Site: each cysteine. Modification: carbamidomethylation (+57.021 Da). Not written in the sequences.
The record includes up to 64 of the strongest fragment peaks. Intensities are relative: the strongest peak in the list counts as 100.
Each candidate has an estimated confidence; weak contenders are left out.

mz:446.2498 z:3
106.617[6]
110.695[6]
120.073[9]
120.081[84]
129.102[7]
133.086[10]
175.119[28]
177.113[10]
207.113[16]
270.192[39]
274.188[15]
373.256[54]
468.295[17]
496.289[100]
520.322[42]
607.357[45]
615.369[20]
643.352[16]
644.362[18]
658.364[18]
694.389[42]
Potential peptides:
1) RIPEFSSFVVR (confidence 99%)
Modified residues: none
Elemental formula: C62H97N17O16
Calculated monoisotopic mass: 1335.7299 Da
Mass error: -1.8 ppm
Matched intensity: 80%
Bonds covered: 8 of 10
Protein's organism: Homo sapiens
Order not fixed by the main ion series: R1-I2, P3-E4
Fragment matches:
| m/z | ion |
|---|---|
| 120.081 | imm. F |
| 175.119 | y1 |
| 270.192 | b2 |
| 274.188 | y2 |
| 373.256 | y3 |
| 468.295 | a4 |
| 496.289 | b4 |
| 520.322 | y4 |
| 607.357 | y5 |
| 643.352 | b5 |
| 694.389 | y6 |

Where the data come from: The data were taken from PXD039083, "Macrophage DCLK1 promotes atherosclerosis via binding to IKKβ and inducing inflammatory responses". Taxonomy: Homo sapiens. Recorded for this sample: strain: HEK293T; material: cell lysate immunoprecipitate; genotype: Flag-DCLK1 overexpression; extract: co-immunoprecipitation. The peptides result from digestion with trypsin. MS2 spectra: HCD, acquired on Q Exactive Plus.